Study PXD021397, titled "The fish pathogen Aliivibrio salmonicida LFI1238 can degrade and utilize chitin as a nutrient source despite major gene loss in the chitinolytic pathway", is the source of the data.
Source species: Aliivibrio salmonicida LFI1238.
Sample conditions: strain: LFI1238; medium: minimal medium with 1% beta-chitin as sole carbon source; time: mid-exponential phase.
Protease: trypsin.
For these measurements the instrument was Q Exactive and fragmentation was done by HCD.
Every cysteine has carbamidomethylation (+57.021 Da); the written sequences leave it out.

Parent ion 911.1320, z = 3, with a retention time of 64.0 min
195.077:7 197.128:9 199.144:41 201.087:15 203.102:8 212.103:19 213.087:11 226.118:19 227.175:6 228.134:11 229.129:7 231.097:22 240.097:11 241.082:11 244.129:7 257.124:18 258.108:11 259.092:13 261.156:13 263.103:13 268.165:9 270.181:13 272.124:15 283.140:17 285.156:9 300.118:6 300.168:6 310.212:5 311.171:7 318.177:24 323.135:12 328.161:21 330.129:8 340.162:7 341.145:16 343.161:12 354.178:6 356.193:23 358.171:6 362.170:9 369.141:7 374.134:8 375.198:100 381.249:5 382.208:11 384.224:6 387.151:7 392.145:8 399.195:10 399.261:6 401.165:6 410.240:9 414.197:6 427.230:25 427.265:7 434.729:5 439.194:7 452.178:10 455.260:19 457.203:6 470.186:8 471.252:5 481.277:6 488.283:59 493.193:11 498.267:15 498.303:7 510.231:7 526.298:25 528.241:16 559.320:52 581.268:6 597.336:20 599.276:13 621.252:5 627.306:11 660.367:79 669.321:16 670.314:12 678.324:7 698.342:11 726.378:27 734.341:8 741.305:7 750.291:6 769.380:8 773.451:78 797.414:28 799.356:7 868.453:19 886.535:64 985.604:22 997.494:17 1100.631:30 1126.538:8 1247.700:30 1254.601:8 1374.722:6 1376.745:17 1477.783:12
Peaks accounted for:
| m/z | ion |
|---|---|
| 375.198 | y(4) |
| 660.367 | y(7) |
| 773.451 | y(8) |
| 886.535 | y(9) |
| 488.283 | y(5) |
| 559.320 | y(6) |
| 199.144 | b(2) |
| 1100.631 | y(11) |
| 1247.700 | y(12) |
| 797.414 | b(10) |
| 726.378 | b(9) |
| 526.298 | b(7) |
| 318.177 | y(3) |
| 985.604 | y(10) |
| 231.097 | int TE |
| 597.336 | b(8) |
| 868.453 | b(11) |
| 455.260 | b(6) |
| 257.124 | int AGGA |
| 997.494 | b(12) |
| 1376.745 | y(13) |
| 272.124 | int AAE |
| 201.087 | int AE |
| 270.181 | b(3) |
| 263.103 | int FD |
| 261.156 | y(2) |
| 259.092 | int EE |
| 343.161 | int AAAE |
| 1477.783 | y(14) |
| 240.097 | int EQ-H2O |
| 213.087 | int TE-H2O |
| 493.193 | int TEFD |
| 241.082 | int EE-H2O |
| 258.108 | int EQ |
| 228.134 | int VAG |
| 285.156 | int VAGG |
| 362.170 | int FDV |
| 203.102 | int TE-CO |
| 374.134 | int EFD-H2O |
| 1254.601 | b(14) |
| 392.145 | int EFD |
| 330.129 | int AEE |
| 1126.538 | b(13) |
| 498.303 | a(7) |
| 427.265 | a(6) |
| 369.141 | int EEQ-H2O |
| 244.129 | y(2)-NH3 |
| 387.151 | int EEQ |
| 401.165 | int EAAE |
| 399.261 | int ILTA |
| 300.168 | y(3)-H2O |
| 227.175 | int IL |
| 358.171 | y(4)-NH3 |
| 384.224 | b(5) |
| 471.252 | y(5)-NH3 |
Putative peptide: VVAGGAAAEAAEEQTEFDVILTAIGGNK
Match confidence: secure
Formula: C118H191N31O43; Bonds covered: 24 of 27; Protein: Large ribosomal subunit protein bL12 (rplL, B6ENR4); Location: 39-66; Observed mass: 2730.374 Da; Specificity: one end was not made by the enzyme; Order not fixed by the main ion series: N27-K28